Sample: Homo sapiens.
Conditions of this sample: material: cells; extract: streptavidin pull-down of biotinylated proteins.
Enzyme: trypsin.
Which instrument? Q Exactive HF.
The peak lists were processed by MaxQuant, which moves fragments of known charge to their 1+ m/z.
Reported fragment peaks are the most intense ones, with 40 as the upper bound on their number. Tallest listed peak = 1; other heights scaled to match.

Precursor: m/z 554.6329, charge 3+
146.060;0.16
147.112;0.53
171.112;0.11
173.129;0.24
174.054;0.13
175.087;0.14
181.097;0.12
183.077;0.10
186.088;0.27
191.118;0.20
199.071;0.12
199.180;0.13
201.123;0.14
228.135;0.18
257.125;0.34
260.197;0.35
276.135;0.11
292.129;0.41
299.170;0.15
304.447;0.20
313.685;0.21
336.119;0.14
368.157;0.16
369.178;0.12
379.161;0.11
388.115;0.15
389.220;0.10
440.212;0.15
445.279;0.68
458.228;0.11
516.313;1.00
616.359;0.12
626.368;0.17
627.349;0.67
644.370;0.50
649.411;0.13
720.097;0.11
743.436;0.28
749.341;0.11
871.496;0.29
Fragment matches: 147.112: y1 +K | 260.197: y2 +L | 445.279: y4 +GQ | 516.313: y5 +A | 644.370: y6 +Q | 743.436: y7 +V | 871.496: y9 +GA | 171.112: b2 +GI | 627.349: y6-NH3 | 173.129: internal-SL-CO | 186.088: internal-GQ | 201.123: internal-SL | 228.135: internal-VQ | 257.125: internal-QAG | 292.129: internal-YQ | 299.170: internal-AVQ | 379.161: internal-YQS
Peptide matches:
  GIYQSLEGAVQAGQLK - 0.99
Formula: C73H120N20O24
Calculated monoisotopic mass: 1660.8784 Da
Matched intensity: 66%
Bonds covered: 8 of 15
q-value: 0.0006
Measured neutral mass: 1660.877 Da
Order not fixed by the main ion series: G1-I2, Y3-E7, G8-A9, G13-Q14